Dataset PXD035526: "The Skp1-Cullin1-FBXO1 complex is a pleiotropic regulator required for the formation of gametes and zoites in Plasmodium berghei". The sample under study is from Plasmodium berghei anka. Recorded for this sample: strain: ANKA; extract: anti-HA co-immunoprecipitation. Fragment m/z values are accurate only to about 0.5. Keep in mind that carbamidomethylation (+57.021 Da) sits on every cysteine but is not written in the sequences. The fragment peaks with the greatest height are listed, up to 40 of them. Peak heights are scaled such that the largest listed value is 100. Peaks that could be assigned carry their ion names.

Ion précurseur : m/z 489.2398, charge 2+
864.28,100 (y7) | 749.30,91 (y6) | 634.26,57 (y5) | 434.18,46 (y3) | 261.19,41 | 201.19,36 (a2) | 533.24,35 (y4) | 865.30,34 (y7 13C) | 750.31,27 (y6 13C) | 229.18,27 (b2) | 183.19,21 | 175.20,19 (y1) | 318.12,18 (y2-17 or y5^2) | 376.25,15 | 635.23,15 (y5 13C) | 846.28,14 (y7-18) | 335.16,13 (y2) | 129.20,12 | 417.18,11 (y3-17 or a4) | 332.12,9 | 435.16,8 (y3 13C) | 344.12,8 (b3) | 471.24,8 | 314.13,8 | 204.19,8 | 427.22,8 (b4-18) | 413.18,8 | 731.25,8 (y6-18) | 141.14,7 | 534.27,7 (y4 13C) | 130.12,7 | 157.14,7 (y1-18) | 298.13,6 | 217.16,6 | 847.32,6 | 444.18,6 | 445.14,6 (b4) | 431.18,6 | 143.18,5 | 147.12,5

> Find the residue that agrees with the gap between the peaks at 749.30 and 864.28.
gap=114.98; residue=aspartate (D); residue mass=115.03

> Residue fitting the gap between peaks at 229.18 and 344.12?
Gap: 114.94 | Match: aspartate (D) | Residue mass: 115.03

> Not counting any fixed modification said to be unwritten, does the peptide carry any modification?
No modifications to list.

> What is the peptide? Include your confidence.
IDDTVVCR (0.99)